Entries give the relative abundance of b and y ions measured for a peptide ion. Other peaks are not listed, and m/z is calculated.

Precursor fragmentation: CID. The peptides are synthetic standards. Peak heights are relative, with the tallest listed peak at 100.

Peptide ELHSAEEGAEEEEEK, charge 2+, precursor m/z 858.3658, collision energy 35
276.155;4 y2
380.193;27 b3
467.225;8 b4
534.241;8 y4
538.262;12 b5
663.283;12 y5
667.305;19 b6
668.773;8 y12^2
737.302;100 y13^2
785.313;8 b14^2
792.326;19 y6
793.844;27 y14^2
796.347;27 b7
920.384;54 y8
924.406;15 b9
1049.427;38 y9
1053.448;8 b10
1178.469;42 y10
1182.491;12 b11
1249.507;38 y11
1311.534;8 b12
1336.539;62 y12
1440.576;12 b13
1569.619;8 b14

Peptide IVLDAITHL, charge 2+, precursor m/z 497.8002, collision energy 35
213.160;26 b2
269.161;2 y2
326.244;4 b3
370.208;5 y3
391.724;3 y7^2
432.253;12 b8^2
441.271;5 b4
483.293;11 y4
512.308;3 b5
554.330;7 y5
625.392;4 b6
669.357;16 y6
726.440;2 b7
782.441;100 y7
863.499;5 b8
881.509;3 y8

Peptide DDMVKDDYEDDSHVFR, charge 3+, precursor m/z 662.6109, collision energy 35
211.132;4 y3^2
231.061;4 b2
279.661;13 y4^2
295.136;3 b5^2
322.187;16 y2
323.177;19 y5^2
362.102;20 b3
380.690;11 y6^2
410.163;1 b7^2
421.256;32 y3
438.204;18 y7^2
461.170;10 b4
491.695;5 b8^2
502.725;8 y8^2
556.216;11 b9^2
558.315;21 y4
584.257;30 y9^2
589.265;7 b5
613.730;29 b10^2
641.770;30 y10^2
645.347;100 y5
671.243;2 b11^2
699.284;38 y11^2
704.292;5 b6
714.759;3 b12^2
760.374;17 y6
763.331;92 y12^2
783.288;17 b13^2
812.866;36 y13^2
819.319;18 b7
832.823;8 b14^2
875.401;26 y7
878.386;19 y14^2
906.357;6 b15^2
935.899;4 y15^2
982.382;5 b8
1004.443;8 y8
1111.425;7 b9
1167.506;3 y9
1226.452;6 b10
1282.533;1 y10
1341.479;5 b11
1428.511;1 b12

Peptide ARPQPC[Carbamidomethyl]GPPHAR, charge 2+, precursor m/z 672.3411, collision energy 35
228.146;12 b2
246.156;2 y2
325.198;3 b3
397.690;5 y7^2
432.711;7 b8^2
446.216;15 y8^2
453.257;15 b4
480.268;2 y4
481.237;1 b9^2
510.246;5 y9^2
550.310;36 b5
558.772;49 y10^2
577.320;22 y5
585.285;14 b11^2
634.342;17 y6
636.823;9 y11^2
710.340;9 b6
767.362;16 b7
794.373;6 y7
864.414;17 b8
891.425;69 y8
961.467;5 b9
1019.484;2 y9
1098.526;12 b10
1116.537;100 y10
1169.563;23 b11

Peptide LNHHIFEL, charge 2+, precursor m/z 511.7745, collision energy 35
228.134;2 b2
261.145;4 y2
365.193;2 b3
381.706;8 b6^2
398.211;3 y6^2
408.213;7 y3
446.227;100 b7^2
455.233;7 y7^2
502.252;25 b4
615.336;17 b5
658.356;2 y5
762.405;21 b6
795.415;5 y6
891.447;6 b7
909.458;1 y7

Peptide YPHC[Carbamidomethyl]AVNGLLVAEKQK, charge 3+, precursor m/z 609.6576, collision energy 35
403.266;17 y3
408.253;17 y7^2
599.861;17 y11^2
603.346;100 y5
635.380;17 y12^2
702.414;50 y6
715.395;50 y13^2
783.925;67 y14^2
815.499;33 y7
832.451;33 y15^2

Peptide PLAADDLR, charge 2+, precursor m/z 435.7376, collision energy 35
175.119;10 y1
211.144;26 b2
282.181;11 b3
288.203;95 y2
330.669;2 y6^2
353.218;6 b4
387.211;3 y7^2
403.230;7 y3
468.245;7 b5
518.257;9 y4
583.272;71 b6
589.294;19 y5
660.331;100 y6
696.356;2 b7
773.415;11 y7

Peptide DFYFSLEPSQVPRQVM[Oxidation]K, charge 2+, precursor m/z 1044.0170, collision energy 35
426.166;5 b3
573.234;4 b4
593.324;5 y10^2
660.266;4 b5
757.903;7 y13^2
773.350;5 b6
774.429;30 y6
831.438;7 y14^2
873.497;9 y7
902.393;12 b7
912.969;4 y15^2
986.503;29 y16^2
1001.556;4 y8
1088.588;4 y9
1185.641;100 y10
1313.605;9 b11
1314.683;23 y11
1427.767;5 y12
1514.800;7 y13
1793.886;5 b15

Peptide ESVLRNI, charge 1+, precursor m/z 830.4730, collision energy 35
316.150;89 b3
402.246;6 y3
429.234;100 b4
515.330;9 y4
614.398;11 y5
699.378;6 b6
701.430;7 y6

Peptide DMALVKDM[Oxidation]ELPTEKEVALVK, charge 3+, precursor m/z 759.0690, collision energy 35
246.181;6 y2
247.075;19 b2
318.112;39 b3
359.265;6 y3
393.758;10 y7^2
430.302;6 y4
431.196;26 b4
460.714;3 b8^2
508.803;10 y9^2
525.236;6 b9^2
529.371;13 y5
530.264;23 b5
557.329;55 y10^2
581.778;10 b10^2
613.871;81 y11^2
630.304;6 b11^2
658.413;26 y6
678.393;10 y12^2
680.828;16 b12^2
745.349;19 b13^2
751.910;10 y13^2
773.386;13 b7
786.508;19 y7
809.397;42 b14^2
873.471;100 y15^2
915.551;16 y8
920.422;13 b8
923.006;55 y16^2
923.452;64 b16^2
958.971;23 b17^2
979.548;45 y17^2
1015.066;35 y18^2
1015.513;58 b18^2
1016.599;35 y9
1049.464;55 b9
1065.047;32 b19^2
1080.586;10 y19^2
1113.651;87 y10
1162.548;29 b10
1489.691;3 b13

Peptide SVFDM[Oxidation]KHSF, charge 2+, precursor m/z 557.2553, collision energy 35
166.086;5 y1
187.108;9 b2
253.118;11 y2
259.640;2 y4^2
333.157;5 y5^2
334.176;3 b3
390.177;9 y3
431.200;8 b7^2
449.203;5 b4
464.205;100 y7^2
474.716;56 b8^2
513.739;12 y8^2
518.272;4 y4
665.308;10 y5
724.333;2 b6
780.334;15 y6
861.392;3 b7
927.403;26 y7
948.424;8 b8